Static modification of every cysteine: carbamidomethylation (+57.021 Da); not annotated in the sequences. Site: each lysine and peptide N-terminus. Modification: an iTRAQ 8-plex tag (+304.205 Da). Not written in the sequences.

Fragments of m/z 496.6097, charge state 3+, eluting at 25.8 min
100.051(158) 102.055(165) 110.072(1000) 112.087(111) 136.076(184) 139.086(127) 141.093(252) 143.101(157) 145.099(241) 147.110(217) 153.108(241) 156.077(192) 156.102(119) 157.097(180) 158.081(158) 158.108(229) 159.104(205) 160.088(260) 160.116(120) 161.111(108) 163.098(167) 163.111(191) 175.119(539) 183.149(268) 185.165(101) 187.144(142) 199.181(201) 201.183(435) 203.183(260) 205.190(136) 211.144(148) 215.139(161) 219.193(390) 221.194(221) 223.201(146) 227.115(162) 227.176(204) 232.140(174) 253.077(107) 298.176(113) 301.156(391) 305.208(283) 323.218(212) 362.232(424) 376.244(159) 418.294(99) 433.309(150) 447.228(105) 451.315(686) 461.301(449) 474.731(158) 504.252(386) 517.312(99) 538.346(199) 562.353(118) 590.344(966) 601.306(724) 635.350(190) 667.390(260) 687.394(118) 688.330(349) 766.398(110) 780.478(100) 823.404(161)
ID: GVEPLSPGSQGR (near certain)
Mods: only the fixed ones
Share of listed intensity explained: 34%
Bonds covered: 10 of 11
Taxon: Penaeus vannamei
Neutral mass: 1486.807 Da
Residues the ladder does not order: S9-Q10
Peak identities: 102.055 is E immonium, 112.087 is R-NH3 immonium, 175.119 is y1, 232.140 is y2, 298.176 is internal-PLS, 301.156 is y6^2, 362.232 is b1, 433.309 is a2, 447.228 is y4, 461.301 is b2, 504.252 is y5, 562.353 is a3, 590.344 is b3, 601.306 is y6, 687.394 is b4, 688.330 is y7

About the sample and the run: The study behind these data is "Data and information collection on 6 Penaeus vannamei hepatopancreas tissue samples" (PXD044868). The sample derives from Penaeus vannamei. Experimental condition: material: hepatopancreas; treatment: white spot syndrome virus infection; time: 12 h post infection. Digestion of the proteins employed trypsin. MS/MS acquired on Q Exactive HF.